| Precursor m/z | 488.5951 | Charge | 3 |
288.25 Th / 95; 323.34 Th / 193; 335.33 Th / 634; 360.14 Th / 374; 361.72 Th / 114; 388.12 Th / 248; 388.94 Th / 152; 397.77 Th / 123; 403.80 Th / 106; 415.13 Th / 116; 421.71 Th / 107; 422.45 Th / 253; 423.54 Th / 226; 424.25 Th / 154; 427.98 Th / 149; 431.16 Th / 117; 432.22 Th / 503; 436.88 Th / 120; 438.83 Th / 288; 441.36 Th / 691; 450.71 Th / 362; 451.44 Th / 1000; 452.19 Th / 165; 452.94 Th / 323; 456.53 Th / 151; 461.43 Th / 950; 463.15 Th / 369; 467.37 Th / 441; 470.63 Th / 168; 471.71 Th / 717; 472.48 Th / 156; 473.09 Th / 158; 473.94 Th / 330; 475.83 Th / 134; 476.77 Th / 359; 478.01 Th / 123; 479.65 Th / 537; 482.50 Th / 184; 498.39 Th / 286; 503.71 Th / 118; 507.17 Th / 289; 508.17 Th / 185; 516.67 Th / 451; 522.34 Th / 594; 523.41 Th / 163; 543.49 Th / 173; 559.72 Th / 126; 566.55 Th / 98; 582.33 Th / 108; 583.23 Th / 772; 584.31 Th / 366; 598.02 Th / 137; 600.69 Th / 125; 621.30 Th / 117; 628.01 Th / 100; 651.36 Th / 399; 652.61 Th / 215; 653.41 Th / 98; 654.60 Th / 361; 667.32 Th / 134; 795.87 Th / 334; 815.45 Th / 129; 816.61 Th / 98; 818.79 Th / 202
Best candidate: [TMTpro]-DYPDM[Oxidation]AK[TMTpro] - 0.95
Molecular formula: C52[13C]14H104N10[15N]4O20S | Error: +0.8 ppm | Explained intensity: 28% | Cleavages seen: 3 of 6 | Neutral mass: 1462.763 Da
Peak identities:
m/z 451.44: y1
m/z 522.34: y2
m/z 441.36: y5^2
m/z 583.23: b2
m/z 471.71: b5^2
m/z 507.17: b6^2
m/z 651.36: y3-H2O
m/z 523.41: y2 iso1
m/z 584.31: b2 iso1

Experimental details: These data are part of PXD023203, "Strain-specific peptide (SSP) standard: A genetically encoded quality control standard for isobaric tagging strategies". The sample was obtained from Mus musculus. Sample conditions: material: liver; mixed channels: liver from 8 mouse strains (129S1/SvImJ, A/J, C57BL/6J, CAST/EiJ, NOD/ShiLtJ, NZO/HlLtJ, PWK/PhJ, WSB/EiJ). Protease used: trypsin. How were the spectra acquired? On Orbitrap Eclipse, using CID. The fragment scans are low resolution (about ±0.5 m/z).